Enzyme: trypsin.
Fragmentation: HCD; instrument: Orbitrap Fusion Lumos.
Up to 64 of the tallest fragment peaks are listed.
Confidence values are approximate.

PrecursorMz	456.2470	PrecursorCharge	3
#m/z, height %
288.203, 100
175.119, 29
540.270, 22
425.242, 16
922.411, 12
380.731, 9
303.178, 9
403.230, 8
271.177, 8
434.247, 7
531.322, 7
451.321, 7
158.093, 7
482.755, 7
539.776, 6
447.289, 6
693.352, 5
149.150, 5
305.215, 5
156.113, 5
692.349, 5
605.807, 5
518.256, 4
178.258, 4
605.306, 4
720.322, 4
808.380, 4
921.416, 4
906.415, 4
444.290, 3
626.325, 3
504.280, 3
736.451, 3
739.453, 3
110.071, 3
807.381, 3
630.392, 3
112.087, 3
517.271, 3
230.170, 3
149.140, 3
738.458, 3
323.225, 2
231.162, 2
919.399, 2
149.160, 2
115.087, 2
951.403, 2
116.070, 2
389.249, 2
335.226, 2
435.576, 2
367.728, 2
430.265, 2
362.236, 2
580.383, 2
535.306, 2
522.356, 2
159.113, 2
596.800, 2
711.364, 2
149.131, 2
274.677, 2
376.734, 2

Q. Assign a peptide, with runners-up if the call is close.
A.
1) (tmtpro)-RSVSDN(deam)DIR (confidence 99%)

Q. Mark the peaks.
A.
mz,ion
175.119,y1
288.203,y2
403.230,y3
518.256,y4
720.322,y6
906.415,y8
231.162,b1^2+
274.677,b2^2+
367.728,b4^2+
425.242,b5^2+
482.755,b6^2+
540.270,b7^2+
158.093,y1-NH3
271.177,y2-NH3
531.322,b2-NH3
630.392,b3-NH3
112.087,Imm-R-NH3
305.215,tag ion

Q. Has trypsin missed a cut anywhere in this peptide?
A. Cleavage did not occur after R1; the total is 1.

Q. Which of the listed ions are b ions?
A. b1, b2, b4, b5, b6 and b7.

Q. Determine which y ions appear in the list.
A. y1, y2, y3, y4, y6 and y8.

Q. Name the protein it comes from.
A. Transitional endoplasmic reticulum ATPase (Vcp, Q01853), residues 745 to 753.